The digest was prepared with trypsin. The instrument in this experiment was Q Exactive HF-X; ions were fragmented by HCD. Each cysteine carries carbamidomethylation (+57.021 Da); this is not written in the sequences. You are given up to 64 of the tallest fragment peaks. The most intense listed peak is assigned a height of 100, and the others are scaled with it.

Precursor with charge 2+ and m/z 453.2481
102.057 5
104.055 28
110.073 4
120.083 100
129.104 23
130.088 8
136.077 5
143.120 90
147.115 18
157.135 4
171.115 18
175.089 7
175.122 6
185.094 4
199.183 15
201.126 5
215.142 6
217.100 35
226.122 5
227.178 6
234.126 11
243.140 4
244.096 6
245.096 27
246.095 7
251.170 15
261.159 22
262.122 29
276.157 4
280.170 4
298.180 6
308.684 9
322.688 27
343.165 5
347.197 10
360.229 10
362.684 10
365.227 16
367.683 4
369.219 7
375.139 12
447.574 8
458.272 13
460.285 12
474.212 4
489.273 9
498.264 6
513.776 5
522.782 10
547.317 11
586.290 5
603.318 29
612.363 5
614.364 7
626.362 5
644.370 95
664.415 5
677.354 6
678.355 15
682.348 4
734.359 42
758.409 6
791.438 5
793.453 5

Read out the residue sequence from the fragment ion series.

The neutral mass calculated from the precursor m/z 453.2481 and charge 2+ is 904.482 Da.

y fragments, read from the C-terminus, starting with one water and one proton (19.018):
y1 147.115: +128.097 = K
y2 276.157: +129.042 = E
y3 347.197: +71.040 = A
y4 460.285: +113.088 = L/I
y5 547.317: +87.032 = S
y6 644.370: +97.053 = P
y7 758.409: +114.039 = N
Step from the last y ion to MH+: 147.08 = F

Record: peptide FNPSLAEK, matched; mass 904.465 Da, calculated. Note that the steps do not separate L from I.

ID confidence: very high, 99%
Ion assignments: 102.057 = imm E, 120.083 = imm F, 129.104 = y1-H2O, 130.088 = y1-NH3, 147.115 = y1, 234.126 = a2, 245.096 = b2-NH3, 262.122 = b2, 276.157 = y2, 280.170 = internal PSL-H2O, 298.180 = internal PSL, 322.688 = y6^2, 347.197 = y3, 369.219 = internal PSLA, 460.285 = y4, 498.264 = internal PSLAE, 547.317 = y5, 626.362 = y6-H2O, 644.370 = y6, 758.409 = y7